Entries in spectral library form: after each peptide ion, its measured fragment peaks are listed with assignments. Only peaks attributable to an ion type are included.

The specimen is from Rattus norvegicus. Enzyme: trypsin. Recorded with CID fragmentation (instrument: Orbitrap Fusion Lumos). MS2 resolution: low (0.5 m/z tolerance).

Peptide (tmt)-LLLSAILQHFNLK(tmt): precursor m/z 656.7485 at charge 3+
1082.73 | 13 = b8 iso1
1081.67 | 66 = b8
1015.55 | 11 = y6
953.55 | 33 = b7
888.51 | 11 = y5 iso1
887.46 | 42 = y5
841.49 | 10 = b6 iso1
840.58 | 66 = b6
813.59 | 10 = y12^2
796.95 | 27 = b12^2
757.09 | 14 = y11^2
751.32 | 22 = y4 iso1
750.44 | 100 = y4
740.52 | 62 = b11^2
728.49 | 12 = b5 iso1
727.49 | 47 = b5
700.46 | 10 = y10^2
683.46 | 43 = b10^2
651.02 | 53 = prec-H2O^3
609.95 | 67 = b9^2
604.44 | 19 = y3 iso1
603.39 | 99 = y3
569.34 | 11 = b3
565.02 | 19 = y7^2
489.28 | 24 = y2
444.19 | 50 = y5^2
376.25 | 34 = y1
Confidence in the match: 99%

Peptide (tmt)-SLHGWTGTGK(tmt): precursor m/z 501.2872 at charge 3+
693.37 | 5 = y5 iso1
692.37 | 22 = y5
624.29 | 9 = b4
592.40 | 5 = y4 iso1
591.35 | 31 = y4
567.32 | 10 = b3
539.33 | 4 = a3
535.31 | 10 = b8^2
534.25 | 10 = y3
526.21 | 10 = b8-H2O^2
495.32 | 100 = prec-H2O^3
485.01 | 19 = b7^2
456.33 | 37 = b6^2
447.16 | 28 = b6-H2O^2
433.25 | 19 = y2
405.79 | 30 = b5^2
376.28 | 13 = y1
Confidence in the match: 99%

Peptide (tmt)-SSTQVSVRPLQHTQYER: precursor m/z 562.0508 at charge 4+
807.11 | 17 = y13^2
775.63 | 13 = b12^2
757.66 | 21 = y12^2
707.05 | 47 = b11^2
696.28 | 19 = y5
642.89 | 9 = b10^2
633.24 | 17 = b4
595.22 | 13 = y4
557.63 | 100 = prec-H2O^4
538.58 | 10 = y13^3
517.36 | 8 = b12^3
505.28 | 15 = b3
467.18 | 7 = y3
348.62 | 7 = y5^2
Confidence in the match: 99%

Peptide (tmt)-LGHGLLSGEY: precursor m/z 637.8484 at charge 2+
964.58 | 4 = b8
932.44 | 2 = y9
907.47 | 5 = b7
889.50 | 2 = b7-H2O
820.48 | 24 = b6
738.36 | 2 = y7
707.42 | 16 = b5
628.84 | 27 = prec-H2O^2
568.31 | 7 = y5
547.30 | 100 = b9^2
537.33 | 11 = b3
482.72 | 10 = b8^2
455.15 | 7 = y4
454.39 | 10 = b7^2
445.28 | 10 = b7-H2O^2
410.79 | 15 = b6^2
400.30 | 2 = b2
354.25 | 8 = b5^2
293.13 | 4 = y2-H2O
Confidence in the match: 99%